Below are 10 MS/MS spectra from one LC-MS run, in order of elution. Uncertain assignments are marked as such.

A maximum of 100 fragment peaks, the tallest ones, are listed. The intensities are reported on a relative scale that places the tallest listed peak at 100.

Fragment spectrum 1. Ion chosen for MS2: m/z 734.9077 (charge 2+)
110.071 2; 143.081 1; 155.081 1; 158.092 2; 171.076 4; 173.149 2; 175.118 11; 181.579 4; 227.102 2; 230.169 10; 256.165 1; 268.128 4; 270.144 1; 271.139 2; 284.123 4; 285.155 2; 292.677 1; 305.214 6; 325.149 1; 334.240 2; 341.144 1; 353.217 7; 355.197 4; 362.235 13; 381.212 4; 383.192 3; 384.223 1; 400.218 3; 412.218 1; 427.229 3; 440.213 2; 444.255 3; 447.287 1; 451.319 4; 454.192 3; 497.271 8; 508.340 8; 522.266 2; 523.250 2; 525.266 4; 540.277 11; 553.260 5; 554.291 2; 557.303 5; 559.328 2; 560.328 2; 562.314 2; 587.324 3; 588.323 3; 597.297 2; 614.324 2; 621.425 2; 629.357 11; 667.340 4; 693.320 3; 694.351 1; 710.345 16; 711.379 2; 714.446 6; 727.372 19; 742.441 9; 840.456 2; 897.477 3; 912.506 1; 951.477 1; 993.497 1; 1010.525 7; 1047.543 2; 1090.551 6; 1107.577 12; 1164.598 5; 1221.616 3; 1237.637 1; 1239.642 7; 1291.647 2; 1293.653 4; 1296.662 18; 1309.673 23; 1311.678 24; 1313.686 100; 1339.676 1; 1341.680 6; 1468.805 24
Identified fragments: {"precursor": 1468.805, "y7": 727.372, "y7-NH3": 710.345, "b1": 362.235, "y11": 1107.577, "b4": 629.357, "y5-NH3": 540.277, "y1": 175.118, "b5": 742.441, "y10": 1010.525, "a5": 714.446, "intact tag": 305.214, "y11-NH3": 1090.551, "y5": 557.303, "internal-P[Oxidation]GP[Oxidation]P[Oxidation]GV": 553.260, "internal-PP[Oxidation]G": 268.128, "internal-PP[Oxidation]GI": 381.212, "internal-P[Oxidation]GP[Oxidation]": 284.123, "y4-NH3": 427.229, "y4": 444.255, "internal-P[Oxidation]P[Oxidation]GV": 383.192, "y9": 897.477, "internal-P[Oxidation]GP[Oxidation]P[Oxidation]G": 454.192, "a1": 334.240, "y6": 614.324, "y6-NH3": 597.297, "y11 2+": 554.291, "y1-NH3": 158.092, "y8": 840.456, "b7": 912.506, "internal-P[Oxidation]GV": 270.144, "y8-NH3 2+": 412.218, "y10-NH3": 993.497, "internal-GP[Oxidation]P[Oxidation]G": 341.144}
Peptide candidates:
1) [TMTpro]-GPP[Oxidation]GIP[Oxidation]GP[Oxidation]P[Oxidation]GVR 75%
2) another sequence or form 25%

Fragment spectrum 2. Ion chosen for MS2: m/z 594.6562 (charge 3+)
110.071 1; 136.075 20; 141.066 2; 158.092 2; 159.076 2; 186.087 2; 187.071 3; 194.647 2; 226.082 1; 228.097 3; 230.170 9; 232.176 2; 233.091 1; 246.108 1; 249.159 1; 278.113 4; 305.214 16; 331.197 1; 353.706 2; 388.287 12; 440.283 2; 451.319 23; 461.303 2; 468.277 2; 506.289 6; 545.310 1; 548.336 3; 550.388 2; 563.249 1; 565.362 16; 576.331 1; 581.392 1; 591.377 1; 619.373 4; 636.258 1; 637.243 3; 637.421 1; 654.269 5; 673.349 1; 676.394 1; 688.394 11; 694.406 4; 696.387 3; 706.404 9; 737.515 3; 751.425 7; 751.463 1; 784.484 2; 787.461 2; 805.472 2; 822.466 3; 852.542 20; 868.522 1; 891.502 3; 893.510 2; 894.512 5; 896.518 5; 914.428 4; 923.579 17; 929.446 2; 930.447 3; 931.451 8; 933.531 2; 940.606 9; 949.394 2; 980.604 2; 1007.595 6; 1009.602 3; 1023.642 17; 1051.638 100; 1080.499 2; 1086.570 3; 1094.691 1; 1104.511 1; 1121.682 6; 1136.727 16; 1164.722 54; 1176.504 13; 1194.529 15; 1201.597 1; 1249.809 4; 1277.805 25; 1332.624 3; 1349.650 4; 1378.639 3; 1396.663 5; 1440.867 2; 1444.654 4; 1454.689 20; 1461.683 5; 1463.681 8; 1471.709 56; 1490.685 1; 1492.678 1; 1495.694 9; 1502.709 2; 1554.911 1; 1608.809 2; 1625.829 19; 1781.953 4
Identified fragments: {"y1": 451.319, "immonium Y": 136.075, "y2": 565.362, "intact tag": 305.214, "precursor": 1781.953, "y2-NH3": 548.336, "y6": 1086.570, "b3": 696.387, "b1": 468.277, "a1": 440.283, "b6": 1104.511, "y7": 1201.597}
Peptide candidates:
1) [TMTpro]-YIDQEELNK[TMTpro] + a sodium ion in place of a proton (+21.982 Da) (site open) 40%
2) another sequence or form 60%

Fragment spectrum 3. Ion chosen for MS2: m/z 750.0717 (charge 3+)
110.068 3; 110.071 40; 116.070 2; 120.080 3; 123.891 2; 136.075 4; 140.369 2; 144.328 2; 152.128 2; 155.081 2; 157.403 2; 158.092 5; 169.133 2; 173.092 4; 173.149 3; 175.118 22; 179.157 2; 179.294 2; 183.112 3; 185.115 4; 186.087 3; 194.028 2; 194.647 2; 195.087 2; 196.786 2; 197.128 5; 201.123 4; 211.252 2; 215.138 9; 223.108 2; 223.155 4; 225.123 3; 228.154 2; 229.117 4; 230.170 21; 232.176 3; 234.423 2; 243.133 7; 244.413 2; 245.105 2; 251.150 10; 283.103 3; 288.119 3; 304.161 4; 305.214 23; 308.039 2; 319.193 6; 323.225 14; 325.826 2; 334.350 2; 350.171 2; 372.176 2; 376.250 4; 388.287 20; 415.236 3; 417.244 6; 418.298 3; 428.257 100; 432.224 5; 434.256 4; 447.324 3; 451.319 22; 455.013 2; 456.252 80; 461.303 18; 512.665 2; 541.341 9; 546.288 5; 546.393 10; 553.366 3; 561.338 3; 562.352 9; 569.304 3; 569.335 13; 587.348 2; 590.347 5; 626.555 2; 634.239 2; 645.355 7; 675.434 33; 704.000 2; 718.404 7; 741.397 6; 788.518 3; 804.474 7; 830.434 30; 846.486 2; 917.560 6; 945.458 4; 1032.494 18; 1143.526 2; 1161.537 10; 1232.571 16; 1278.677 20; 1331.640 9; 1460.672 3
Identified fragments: {"b3": 675.434, "y7": 830.434, "intact tag": 305.214, "y1": 175.118, "y9": 1032.494, "y11": 1232.571, "y10": 1161.537, "b2": 546.393, "y12": 1331.640, "y5": 645.355, "internal-K[TMTpro]ELE": 804.474, "b5": 917.560, "y3": 417.244, "y4": 546.288, "y1-NH3": 158.092, "y8": 945.458, "y2": 304.161, "y13": 1460.672, "b4": 788.518, "internal-AES": 288.119, "y10-H2O": 1143.526, "internal-ELE": 372.176}
Peptide candidates:
1) LK[TMTpro]ELEVAESDGQVELER 99%

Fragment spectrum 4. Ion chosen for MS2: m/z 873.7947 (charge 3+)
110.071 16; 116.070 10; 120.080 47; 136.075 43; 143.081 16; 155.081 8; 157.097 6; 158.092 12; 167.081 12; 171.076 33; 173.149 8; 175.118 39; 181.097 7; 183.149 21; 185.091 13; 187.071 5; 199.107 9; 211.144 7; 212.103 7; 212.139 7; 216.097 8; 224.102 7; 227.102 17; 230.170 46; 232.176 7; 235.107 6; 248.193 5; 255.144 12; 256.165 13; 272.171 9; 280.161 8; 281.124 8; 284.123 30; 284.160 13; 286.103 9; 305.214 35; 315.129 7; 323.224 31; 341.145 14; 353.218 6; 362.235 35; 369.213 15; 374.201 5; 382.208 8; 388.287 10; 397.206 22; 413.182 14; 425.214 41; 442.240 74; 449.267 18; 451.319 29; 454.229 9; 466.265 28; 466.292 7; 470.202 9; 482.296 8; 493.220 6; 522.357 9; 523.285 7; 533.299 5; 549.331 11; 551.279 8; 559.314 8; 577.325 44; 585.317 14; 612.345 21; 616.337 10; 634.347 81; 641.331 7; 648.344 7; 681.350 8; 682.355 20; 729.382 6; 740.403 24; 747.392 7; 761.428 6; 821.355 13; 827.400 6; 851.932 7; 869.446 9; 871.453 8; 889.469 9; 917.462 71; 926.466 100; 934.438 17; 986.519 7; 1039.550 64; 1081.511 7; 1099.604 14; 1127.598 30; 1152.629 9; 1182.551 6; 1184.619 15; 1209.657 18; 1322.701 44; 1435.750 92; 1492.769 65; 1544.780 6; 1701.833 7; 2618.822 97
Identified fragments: {"y9": 926.466, "y14": 1435.750, "b4": 634.347, "y4": 442.240, "b7": 917.462, "y15": 1492.769, "y10": 1039.550, "b3": 577.325, "y13": 1322.701, "y4-NH3": 425.214, "y1": 175.118, "b1": 362.235, "intact tag": 305.214, "internal-GP[Oxidation]": 171.076, "internal-GP[Oxidation]P[Oxidation]": 284.123, "b9": 1127.598, "y7": 740.403, "internal-IGP[Oxidation]P[Oxidation]": 397.206, "internal-PI-CO": 183.149, "y6": 612.345, "y12": 1209.657, "b2": 449.267, "internal-P[Oxidation]P[Oxidation]": 227.102, "internal-GP[Oxidation]-CO": 143.081, "b10": 1184.619, "a9": 1099.604, "internal-GP[Oxidation]P[Oxidation]G": 341.145, "internal-IGP[Oxidation]": 284.160, "y2-NH3": 255.144, "y1-NH3": 158.092, "a3": 549.331, "b4-H2O": 616.337, "a7": 889.469, "y11": 1152.629, "y2": 272.171, "y8": 869.446, "internal-P[Oxidation]P[Oxidation]-CO": 199.107, "internal-GP": 155.081, "b3-H2O": 559.314, "internal-SQ": 216.097, "internal-P[Oxidation]P[Oxidation]GPIG": 551.279, "internal-GEQ": 315.129, "b5": 747.392, "internal-PI": 211.144, "b5-H2O": 729.382, "internal-GE": 187.071}
Peptide candidates:
1) [TMTpro]-GSQGP[Oxidation]P[Oxidation]GPIGP[Oxidation]P[Oxidation]GLIGEQGIP[Oxidation]GPR 75%
2) another sequence or form 25%

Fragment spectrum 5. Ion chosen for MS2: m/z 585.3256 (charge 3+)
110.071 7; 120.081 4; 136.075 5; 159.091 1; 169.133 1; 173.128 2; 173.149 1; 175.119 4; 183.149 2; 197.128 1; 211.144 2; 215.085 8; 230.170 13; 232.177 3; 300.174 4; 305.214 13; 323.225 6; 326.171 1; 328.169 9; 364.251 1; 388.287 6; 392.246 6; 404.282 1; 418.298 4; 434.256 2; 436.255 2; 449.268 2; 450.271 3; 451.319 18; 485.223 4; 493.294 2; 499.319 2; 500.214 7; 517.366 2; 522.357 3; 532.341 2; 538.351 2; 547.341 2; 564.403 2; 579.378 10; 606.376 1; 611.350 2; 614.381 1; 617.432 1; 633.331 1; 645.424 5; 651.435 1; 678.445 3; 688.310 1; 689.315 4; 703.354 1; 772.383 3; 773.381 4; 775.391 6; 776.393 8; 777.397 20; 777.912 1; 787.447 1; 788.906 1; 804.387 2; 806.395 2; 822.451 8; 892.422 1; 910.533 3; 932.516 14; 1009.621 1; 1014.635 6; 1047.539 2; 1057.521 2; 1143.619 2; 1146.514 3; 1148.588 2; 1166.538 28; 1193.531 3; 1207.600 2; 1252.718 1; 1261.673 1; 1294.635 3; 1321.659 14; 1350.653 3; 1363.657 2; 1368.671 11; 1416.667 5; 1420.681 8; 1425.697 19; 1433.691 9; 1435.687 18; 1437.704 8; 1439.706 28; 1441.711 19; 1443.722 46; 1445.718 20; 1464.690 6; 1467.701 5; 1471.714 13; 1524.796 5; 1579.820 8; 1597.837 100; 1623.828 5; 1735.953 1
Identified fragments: {"y1": 451.319, "intact tag": 305.214, "b1": 392.246, "y5": 910.533, "b2": 493.294, "y7": 1148.588, "y6": 1047.539, "b8": 1143.619, "y2": 611.350, "b3": 606.376, "y8": 1261.673, "a1": 364.251}
Peptide candidates:
1) [TMTpro]-STLTDSLVC[Carbamidomethyl]K[TMTpro] plus a sodium ion in place of a proton (+21.982 Da), site not determined 40%
2) another sequence or form 60%

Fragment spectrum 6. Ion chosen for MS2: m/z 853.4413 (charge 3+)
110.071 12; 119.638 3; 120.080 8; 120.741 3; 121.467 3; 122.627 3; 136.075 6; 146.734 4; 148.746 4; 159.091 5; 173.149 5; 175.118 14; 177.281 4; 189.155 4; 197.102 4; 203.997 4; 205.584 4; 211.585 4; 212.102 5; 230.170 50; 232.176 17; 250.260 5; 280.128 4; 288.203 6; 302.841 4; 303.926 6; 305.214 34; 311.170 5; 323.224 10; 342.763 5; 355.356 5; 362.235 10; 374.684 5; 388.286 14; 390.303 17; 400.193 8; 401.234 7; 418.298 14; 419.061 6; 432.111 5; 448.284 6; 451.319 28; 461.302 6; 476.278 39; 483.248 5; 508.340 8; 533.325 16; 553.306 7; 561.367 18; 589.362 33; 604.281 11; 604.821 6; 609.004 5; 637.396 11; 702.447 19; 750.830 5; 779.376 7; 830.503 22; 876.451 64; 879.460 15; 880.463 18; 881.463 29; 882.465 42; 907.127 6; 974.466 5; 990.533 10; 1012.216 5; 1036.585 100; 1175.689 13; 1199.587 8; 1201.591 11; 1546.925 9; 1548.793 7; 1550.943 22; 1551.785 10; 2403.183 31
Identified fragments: {"y6": 1036.585, "b2": 476.278, "intact tag": 305.214, "b3": 589.362, "y1": 451.319, "b5": 830.503, "b4": 702.447, "a3": 561.367, "y2": 637.396, "b1": 362.235, "b6": 990.533, "internal-GRGE": 400.193, "y8 2+": 604.821, "a2": 448.284, "immonium W": 159.091}
Peptide candidates:
1) [TMTpro]-GNLLQC[Carbamidomethyl]VC[Carbamidomethyl]TGN[Deamidated]GRGEWK[TMTpro] 90%

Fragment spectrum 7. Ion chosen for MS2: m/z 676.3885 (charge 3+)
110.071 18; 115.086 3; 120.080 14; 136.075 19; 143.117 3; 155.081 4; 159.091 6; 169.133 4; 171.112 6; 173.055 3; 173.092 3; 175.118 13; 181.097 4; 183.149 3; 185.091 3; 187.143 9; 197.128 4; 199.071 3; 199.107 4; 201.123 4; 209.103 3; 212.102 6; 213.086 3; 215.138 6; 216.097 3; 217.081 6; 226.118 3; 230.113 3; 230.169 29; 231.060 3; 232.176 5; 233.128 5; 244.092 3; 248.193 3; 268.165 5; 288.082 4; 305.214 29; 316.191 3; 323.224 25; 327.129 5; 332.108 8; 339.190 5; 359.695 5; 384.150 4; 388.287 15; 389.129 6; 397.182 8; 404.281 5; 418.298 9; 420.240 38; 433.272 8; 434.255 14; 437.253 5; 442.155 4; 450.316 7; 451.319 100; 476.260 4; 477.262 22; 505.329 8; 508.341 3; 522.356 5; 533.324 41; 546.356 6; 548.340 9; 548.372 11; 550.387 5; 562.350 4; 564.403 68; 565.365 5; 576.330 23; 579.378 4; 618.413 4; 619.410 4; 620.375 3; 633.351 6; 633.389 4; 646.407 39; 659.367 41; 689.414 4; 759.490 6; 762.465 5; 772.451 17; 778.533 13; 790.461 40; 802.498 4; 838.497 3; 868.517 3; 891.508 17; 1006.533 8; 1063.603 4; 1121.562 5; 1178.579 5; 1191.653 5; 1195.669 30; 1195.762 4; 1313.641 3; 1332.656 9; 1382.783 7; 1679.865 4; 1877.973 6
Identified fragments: {"y1": 451.319, "y2": 564.403, "b4-H2O": 659.367, "b5": 790.461, "intact tag": 305.214, "b3": 576.330, "b2": 477.262, "b6": 891.508, "b5-H2O": 772.451, "y4": 778.533, "a3": 548.340, "b11-H2O": 1332.656, "internal-TN[Deamidated]D": 332.108, "b7": 1006.533, "internal-GAT-H2O": 212.102, "internal-TN[Deamidated]DG": 389.129, "a5": 762.465, "b9": 1178.579, "b8": 1121.562, "internal-N[Deamidated]DG": 288.082, "internal-GAT": 230.113, "internal-DGA": 244.092}
Peptide candidates:
1) [TMTpro]-GDVTITN[Deamidated]DGATILK[TMTpro] 98%

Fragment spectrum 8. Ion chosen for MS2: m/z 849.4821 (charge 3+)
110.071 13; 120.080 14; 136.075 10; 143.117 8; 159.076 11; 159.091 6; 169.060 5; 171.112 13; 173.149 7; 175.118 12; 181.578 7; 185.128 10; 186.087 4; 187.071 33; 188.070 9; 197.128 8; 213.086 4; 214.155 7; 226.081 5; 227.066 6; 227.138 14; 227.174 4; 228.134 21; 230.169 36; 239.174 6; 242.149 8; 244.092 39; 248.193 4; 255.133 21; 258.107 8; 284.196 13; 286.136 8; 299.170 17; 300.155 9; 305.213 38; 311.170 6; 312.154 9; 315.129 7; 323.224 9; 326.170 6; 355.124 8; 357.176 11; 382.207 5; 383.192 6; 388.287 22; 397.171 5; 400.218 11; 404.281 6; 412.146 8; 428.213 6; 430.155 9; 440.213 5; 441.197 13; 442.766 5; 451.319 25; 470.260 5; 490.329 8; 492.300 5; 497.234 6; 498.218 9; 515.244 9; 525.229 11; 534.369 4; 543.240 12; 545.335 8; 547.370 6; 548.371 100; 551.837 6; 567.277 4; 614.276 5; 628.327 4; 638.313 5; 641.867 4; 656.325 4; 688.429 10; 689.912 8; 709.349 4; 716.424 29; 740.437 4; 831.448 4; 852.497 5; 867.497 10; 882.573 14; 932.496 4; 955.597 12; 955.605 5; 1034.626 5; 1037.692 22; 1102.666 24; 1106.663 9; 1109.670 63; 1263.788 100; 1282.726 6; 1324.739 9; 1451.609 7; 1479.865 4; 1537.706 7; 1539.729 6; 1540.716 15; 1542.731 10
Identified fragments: {"y2": 548.371, "y6": 1263.788, "b3": 244.092, "intact tag": 305.213, "b2": 187.071, "internal-PEGK[TMTpro]": 716.424, "y1": 451.319, "y4": 1037.692, "internal-AVQ": 299.170, "internal-GLL": 284.196, "b6": 543.240, "a2": 159.076, "b6-H2O": 525.229, "internal-GEGL": 357.176, "a6": 515.244, "internal-EGL": 300.155, "b5": 430.155, "b5-H2O": 412.146, "b4-H2O": 355.124, "internal-AGE": 258.107, "y7 2+": 689.912, "internal-AGEG": 315.129, "b7-H2O": 638.313, "y10-NH3 2+": 852.497, "b3-H2O": 226.081, "b2-H2O": 169.060, "b7": 656.325, "y8": 1479.865, "a7": 628.327, "b8-H2O": 709.349, "y8 2+": 740.437}
Peptide candidates:
1) DAGEGLLAVQITDPEGK[TMTpro]PK[TMTpro] 99%

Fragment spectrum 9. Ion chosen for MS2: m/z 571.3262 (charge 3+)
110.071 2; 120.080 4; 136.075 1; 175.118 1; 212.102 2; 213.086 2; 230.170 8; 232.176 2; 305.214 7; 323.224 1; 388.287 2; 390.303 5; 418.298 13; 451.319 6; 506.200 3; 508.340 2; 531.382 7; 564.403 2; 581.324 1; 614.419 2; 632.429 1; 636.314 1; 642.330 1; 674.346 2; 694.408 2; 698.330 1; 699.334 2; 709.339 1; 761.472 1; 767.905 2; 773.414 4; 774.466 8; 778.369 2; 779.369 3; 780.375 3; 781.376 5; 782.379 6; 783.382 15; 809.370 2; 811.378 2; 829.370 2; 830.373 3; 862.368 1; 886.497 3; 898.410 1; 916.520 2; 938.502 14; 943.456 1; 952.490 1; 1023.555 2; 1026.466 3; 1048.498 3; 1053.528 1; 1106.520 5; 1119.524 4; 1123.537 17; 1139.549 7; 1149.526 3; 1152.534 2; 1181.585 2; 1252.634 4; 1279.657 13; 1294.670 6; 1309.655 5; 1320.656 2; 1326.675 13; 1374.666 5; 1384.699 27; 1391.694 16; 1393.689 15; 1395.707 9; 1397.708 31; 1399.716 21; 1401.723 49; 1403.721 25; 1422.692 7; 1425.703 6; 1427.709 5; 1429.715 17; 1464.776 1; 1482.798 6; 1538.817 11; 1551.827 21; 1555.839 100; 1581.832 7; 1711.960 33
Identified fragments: {"precursor": 1711.960, "b1": 418.298, "intact tag": 305.214, "b2": 531.382, "y1": 451.319, "y8": 1294.670, "a1": 390.303, "immonium F": 120.080, "y2": 508.340, "y5": 916.520, "y7": 1181.585, "y6": 1053.528}
Peptide candidates:
1) [TMTpro]-LLQDFFNGK[TMTpro], carrying a sodium ion in place of a proton (+21.982 Da) at an undetermined site 40%
2) another sequence or form 60%

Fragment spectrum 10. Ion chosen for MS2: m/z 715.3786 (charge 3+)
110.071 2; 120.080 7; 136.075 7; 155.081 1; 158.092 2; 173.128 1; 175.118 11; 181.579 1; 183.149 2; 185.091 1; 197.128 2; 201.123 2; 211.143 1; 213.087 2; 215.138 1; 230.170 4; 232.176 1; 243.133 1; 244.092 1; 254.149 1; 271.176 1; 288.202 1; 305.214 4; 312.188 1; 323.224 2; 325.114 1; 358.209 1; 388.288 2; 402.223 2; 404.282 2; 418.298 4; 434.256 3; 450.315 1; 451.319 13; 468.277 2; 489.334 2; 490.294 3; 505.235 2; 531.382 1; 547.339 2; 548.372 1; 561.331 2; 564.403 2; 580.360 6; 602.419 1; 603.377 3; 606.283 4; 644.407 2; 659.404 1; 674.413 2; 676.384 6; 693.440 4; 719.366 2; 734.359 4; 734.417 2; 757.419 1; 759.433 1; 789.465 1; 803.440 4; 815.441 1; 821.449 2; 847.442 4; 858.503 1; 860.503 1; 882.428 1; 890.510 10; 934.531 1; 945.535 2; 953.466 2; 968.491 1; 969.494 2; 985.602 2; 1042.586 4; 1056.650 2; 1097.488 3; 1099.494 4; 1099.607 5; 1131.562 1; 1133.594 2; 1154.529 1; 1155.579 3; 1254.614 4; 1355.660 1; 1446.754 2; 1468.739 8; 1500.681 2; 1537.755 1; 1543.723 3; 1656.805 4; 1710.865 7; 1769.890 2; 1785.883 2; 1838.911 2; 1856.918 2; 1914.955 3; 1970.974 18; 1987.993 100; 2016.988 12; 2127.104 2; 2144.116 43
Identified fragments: {"precursor": 2144.116, "y1": 175.118, "y8": 890.510, "y13": 1468.739, "y15": 1710.865, "b3": 676.384, "intact tag": 305.214, "b12": 1656.805, "b8": 1254.614, "b1": 434.256, "b11": 1543.723, "y10": 1155.579, "b14": 1856.918, "b2": 547.339, "b14-H2O": 1838.911, "y1-NH3": 158.092, "b13": 1769.890, "b4": 789.465, "y12": 1355.660, "b5": 860.503, "y2": 288.202, "y2-NH3": 271.176, "y3-NH3": 358.209}
Peptide candidates:
1) [TMTpro]-EIEIAEQDMSALISLR with a sodium ion in place of a proton (+21.982 Da) (unlocalised) 90%

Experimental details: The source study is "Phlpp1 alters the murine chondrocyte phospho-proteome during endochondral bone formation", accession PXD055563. Organism(s): Mus musculus. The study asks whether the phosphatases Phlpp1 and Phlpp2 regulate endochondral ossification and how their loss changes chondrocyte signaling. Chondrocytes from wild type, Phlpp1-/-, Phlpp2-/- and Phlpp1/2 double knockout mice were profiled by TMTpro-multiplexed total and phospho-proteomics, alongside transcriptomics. Recorded for this sample: material: chondrocytes; extract: total protein (unenriched); fraction: 10. The proteins underwent trypsin digestion. Instrument | Orbitrap Fusion Lumos.